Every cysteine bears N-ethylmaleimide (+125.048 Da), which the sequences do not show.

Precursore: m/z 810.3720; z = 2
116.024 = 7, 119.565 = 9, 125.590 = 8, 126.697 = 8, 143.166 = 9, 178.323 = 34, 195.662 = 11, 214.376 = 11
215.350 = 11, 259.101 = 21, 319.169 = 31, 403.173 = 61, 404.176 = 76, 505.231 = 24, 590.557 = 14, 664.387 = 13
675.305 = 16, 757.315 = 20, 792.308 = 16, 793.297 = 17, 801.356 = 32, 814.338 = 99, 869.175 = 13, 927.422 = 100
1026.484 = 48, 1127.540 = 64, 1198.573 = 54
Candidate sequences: {"SGNYATVIGHDADSGR": 0.99}
Modified residues: none
Chemical formula: C66H102N22O26
Monoisotopic mass: 1618.7336 Da
Matched intensity: 61%
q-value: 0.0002
Protein: 60S ribosomal protein L2 (FGENESH: predicted gene_1.22, A0A061BIG9)
Species: Rhodotorula toruloides
Specificity: one end was not made by the enzyme
Fragment annotation: {"259.10": "b3", "319.17": "y3", "505.23": "y5", "675.31": "b7-H2O", "757.32": "y7", "801.36": "precursor-H2O^2+", "814.34": "y8", "927.42": "y9", "1026.48": "y10", "1127.54": "y11", "1198.57": "y12"}

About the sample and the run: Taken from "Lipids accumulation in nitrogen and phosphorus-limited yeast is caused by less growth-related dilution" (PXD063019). Species listed for the study: Yarrowia lipolytica and Rhodotorula toruloides. Sample details: strain: IFO0880; material: cells; method: label-free data-dependent acquisition, Orbitrap Fusion Lumos. Enzyme used for proteolysis: trypsin. Fragmentation used: HCD.